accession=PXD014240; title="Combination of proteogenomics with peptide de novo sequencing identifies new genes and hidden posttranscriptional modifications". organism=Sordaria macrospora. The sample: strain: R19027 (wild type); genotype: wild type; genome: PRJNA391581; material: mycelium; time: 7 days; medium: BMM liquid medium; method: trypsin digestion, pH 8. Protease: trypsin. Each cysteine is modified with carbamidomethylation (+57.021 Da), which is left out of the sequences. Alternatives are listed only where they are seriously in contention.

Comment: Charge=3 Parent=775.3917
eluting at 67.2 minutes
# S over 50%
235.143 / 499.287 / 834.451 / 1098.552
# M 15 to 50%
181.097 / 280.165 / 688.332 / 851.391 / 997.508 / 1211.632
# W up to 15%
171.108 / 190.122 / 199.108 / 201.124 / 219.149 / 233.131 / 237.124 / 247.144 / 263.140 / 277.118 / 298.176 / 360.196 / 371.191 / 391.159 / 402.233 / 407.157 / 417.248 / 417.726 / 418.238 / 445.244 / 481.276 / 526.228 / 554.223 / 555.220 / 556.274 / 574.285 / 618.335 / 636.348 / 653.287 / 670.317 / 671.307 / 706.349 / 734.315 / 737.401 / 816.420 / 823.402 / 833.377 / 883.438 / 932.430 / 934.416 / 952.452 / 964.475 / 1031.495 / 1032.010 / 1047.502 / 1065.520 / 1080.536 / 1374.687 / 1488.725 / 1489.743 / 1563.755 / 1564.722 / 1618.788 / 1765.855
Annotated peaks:
499.29 → y5
834.45 → y8
235.14 → a2
1098.55 → y10
1211.63 → y11
997.51 → y9
688.33 → PTVFEN internal
181.10 → PT-H2O internal
280.17 → VPT-H2O internal
199.11 → PT internal
263.14 → b2
636.35 → y6
298.18 → VPT internal
481.28 → y5-H2O
1374.69 → y12
574.29 → PTVFE internal
402.23 → y4
1488.73 → y13
554.22 → FENY internal
445.24 → PTVF internal
391.16 → FEN internal
737.40 → y7
417.73 → y8^2
277.12 → FE internal
407.16 → ENY internal
618.34 → y6-H2O
201.12 → TV internal
247.14 → VF internal
1080.54 → y10-H2O
219.15 → VF-CO internal
360.20 → b3
Call: YVPTVFENYITYPTHPPTGK
Certainty: near certain
Chemical formula: C111H158N24O31; Error: +0.3 ppm; Intensity explained: 80%; Backbone bonds with an ion: 12 of 19; Organism: Sordaria macrospora; Neutral mass: 2323.153 Da; Residues the ladder does not order: Y1-V2, T4-E7, P17-K20